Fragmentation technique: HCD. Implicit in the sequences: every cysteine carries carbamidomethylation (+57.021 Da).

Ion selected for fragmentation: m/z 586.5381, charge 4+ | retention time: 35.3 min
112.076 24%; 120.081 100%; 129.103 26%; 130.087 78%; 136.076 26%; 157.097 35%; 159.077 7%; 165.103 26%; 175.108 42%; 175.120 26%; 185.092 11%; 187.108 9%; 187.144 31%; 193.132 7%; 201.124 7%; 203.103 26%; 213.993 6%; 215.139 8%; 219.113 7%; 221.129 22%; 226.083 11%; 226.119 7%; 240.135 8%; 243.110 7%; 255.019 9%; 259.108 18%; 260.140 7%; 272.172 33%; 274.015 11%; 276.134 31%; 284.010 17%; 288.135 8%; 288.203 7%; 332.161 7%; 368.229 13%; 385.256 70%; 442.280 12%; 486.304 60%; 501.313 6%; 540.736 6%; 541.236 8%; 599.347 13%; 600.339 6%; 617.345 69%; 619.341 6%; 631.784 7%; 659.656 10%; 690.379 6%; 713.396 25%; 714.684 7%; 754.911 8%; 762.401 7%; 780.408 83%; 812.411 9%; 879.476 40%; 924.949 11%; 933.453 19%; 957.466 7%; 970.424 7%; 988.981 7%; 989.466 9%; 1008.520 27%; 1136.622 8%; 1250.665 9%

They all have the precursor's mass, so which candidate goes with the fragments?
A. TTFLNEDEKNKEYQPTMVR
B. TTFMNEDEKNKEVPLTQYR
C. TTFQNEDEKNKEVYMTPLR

Candidate C: TTFQNEDEKNKEVYMTPLR. Matches among the b and y ions: 2 for A, 2 for B and 13 for C.

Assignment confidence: confident, 99%
Peak labels:
ion	m/z
imm. F	120.08
imm. Y	136.08
a2	175.11
y1	175.12
b2-H2O	185.09
y3(2+)	193.13
b2	203.10
internal QN	243.11
internal FQ	276.13
y2	288.20
b3-H2O	332.16
y3-NH3	368.23
y3	385.26
y4	486.30
y5	617.35
y6-H2O	762.40
y6	780.41
y7	879.48
y15-NH3(2+)	924.95
y15(2+)	933.45
y16-NH3(2+)	988.98
y8	1008.52
y9	1136.62
y10	1250.67